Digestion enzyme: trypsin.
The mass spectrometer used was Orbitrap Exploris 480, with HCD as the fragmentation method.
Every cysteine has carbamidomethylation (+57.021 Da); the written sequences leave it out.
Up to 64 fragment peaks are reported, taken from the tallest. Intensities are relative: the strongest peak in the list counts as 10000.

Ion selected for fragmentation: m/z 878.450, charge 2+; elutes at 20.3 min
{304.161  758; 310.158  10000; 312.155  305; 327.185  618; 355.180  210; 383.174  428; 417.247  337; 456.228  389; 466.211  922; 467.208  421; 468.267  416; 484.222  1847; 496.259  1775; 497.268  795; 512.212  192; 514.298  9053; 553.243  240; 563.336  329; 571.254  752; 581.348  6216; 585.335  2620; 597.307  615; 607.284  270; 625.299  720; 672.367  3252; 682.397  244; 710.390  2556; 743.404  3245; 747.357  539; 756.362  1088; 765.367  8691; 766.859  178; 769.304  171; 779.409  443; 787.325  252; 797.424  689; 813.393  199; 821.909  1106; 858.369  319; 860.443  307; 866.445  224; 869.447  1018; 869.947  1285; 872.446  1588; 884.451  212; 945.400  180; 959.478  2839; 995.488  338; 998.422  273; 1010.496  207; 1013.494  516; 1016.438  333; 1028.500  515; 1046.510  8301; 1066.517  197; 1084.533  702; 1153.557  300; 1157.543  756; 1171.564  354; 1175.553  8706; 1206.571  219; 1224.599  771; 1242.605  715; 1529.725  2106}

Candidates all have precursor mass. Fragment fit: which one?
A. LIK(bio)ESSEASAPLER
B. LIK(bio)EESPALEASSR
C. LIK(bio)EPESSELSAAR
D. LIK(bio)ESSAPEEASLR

A. Matched ions (b and y): 21 for A, 7 for B, 7 for C and 11 for D.

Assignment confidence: strong
Fragment matches: 304.161 is y2, 417.247 is y3, 456.228 is internal K(bio)E-CO, 466.211 is internal K(bio)E-H2O, 468.267 is internal IK(bio), 484.222 is internal K(bio)E, 497.268 is y4-NH3, 514.298 is y4, 553.243 is internal K(bio)ES-H2O, 563.336 is b3-H2O, 571.254 is internal K(bio)ES, 581.348 is b3, 585.335 is y5, 597.307 is internal IK(bio)E, 672.367 is y6, 682.397 is a4, 710.390 is b4, 743.404 is y7, 756.362 is y12-H2O++, 765.367 is y12++, 779.409 is b5-H2O, 797.424 is b5, 813.393 is y13-NH3++, 821.909 is y13++, 866.445 is b6-H2O, 869.447 is precursor-H2O++, 869.947 is precursor-H2O++ M+1, 872.446 is y8, 884.451 is b6, 959.478 is y9, 995.488 is b7-H2O, 1013.494 is b7, 1028.500 is y10-H2O, 1046.510 is y10, 1066.517 is b8-H2O, 1084.533 is b8, 1153.557 is b9-H2O, 1157.543 is y11-H2O, 1171.564 is b9, 1175.553 is y11, 1224.599 is b10-H2O, 1242.605 is b10, 1529.725 is y12